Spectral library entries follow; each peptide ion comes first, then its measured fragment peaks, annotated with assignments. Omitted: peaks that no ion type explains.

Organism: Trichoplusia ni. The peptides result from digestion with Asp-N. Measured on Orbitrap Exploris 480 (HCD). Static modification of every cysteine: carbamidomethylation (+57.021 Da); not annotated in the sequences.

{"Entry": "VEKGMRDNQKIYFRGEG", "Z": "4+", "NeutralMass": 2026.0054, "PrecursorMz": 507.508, "productMz": [120.081,136.076,187.072,201.123,229.118,418.206,433.899,434.235,465.726,467.240,485.262,503.248,503.504,529.759,557.608,565.273,585.292,593.807,600.307,643.321,728.337,799.384,807.397,827.397,835.909,841.421,969.515], "relInt": [0.03,0.13,0.02,0.32,0.11,0.05,0.02,0.03,0.03,0.03,0.03,0.03,0.02,0.03,0.09,0.22,0.03,0.05,0.23,0.17,1.00,0.03,0.04,0.05,0.25,0.51,0.06], "label": ["F immonium","Y immonium","y2-H2O","a2","b2","y4","b11(3+)","b11(3+)+i","b8(2+)","internal-YFR","y8(2+)","precursor-NH3(4+)","precursor-NH3(4+)+i","b9(2+)","y14(3+)","y5","b10-NH3(2+)","b10(2+)","y15(3+)","y16(3+)","y6","b7-NH3","y13(2+)","y14-NH3(2+)","y14(2+)","y7","y8"]}
How sure: 0.99